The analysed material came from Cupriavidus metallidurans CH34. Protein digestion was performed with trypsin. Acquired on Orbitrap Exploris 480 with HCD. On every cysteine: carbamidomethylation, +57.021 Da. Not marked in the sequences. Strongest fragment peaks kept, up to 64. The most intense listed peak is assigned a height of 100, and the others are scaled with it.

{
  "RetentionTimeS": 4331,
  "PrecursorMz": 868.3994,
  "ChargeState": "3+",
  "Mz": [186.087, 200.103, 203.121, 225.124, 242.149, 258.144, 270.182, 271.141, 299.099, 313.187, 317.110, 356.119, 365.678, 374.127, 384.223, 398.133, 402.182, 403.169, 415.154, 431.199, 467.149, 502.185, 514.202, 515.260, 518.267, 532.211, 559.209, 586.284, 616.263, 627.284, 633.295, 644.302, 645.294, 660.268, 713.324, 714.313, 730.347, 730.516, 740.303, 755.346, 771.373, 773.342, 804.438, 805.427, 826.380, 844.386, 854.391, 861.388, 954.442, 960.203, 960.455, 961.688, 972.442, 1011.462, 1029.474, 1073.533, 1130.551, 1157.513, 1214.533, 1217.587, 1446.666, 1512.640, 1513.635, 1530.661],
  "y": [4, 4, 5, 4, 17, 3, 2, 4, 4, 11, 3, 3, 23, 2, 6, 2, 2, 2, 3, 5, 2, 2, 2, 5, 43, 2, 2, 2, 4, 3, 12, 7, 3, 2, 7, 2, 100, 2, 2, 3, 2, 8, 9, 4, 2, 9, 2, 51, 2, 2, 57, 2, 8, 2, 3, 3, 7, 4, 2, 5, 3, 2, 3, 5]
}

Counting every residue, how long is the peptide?
Peptide length = 26 residues.

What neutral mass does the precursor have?
2602.176 Da. Working: subtract the proton mass 1.00728 from the m/z, then multiply by 3.

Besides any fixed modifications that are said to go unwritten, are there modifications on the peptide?
No modification to report.

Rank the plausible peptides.
LQAAMEEAQGQGGDSGIVMPDGSQAR, 0.99

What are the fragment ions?
186.087  internal-QG
200.103  internal-QA
225.124  b2-NH3
242.149  b2
258.144  internal-SGI
270.182  internal-GIV
271.141  internal-QAA
313.187  b3
317.110  internal-GGDS
365.678  y7++
384.223  b4
402.182  internal-QAAM
431.199  y8++
515.260  b5
518.267  y5
616.263  y6-NH3
627.284  b6-NH3
633.295  y6
644.302  b6
713.324  y7-NH3
730.347  y7
755.346  b7-H2O
773.342  b7
826.380  b8-H2O
844.386  b8
861.388  y8
954.442  b9-H2O
960.455  y9
972.442  b9
1011.462  b10-H2O
1029.474  b10
1073.533  y10
1130.551  y11
1157.513  b11
1214.533  b12
1217.587  y12
1446.666  y15
1512.640  b16-H2O
1513.635  b16-NH3
1530.661  b16

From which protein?
Protein-export protein SecB (secB, Q1LRT6), residues 146 to 171.

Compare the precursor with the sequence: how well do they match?
Error in ppm: +0.5 (calculated m/z 868.3990).

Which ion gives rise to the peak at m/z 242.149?
The peak at m/z 242.149 is assigned to b2, which represents the first 2 residues (LQ), charge 1+.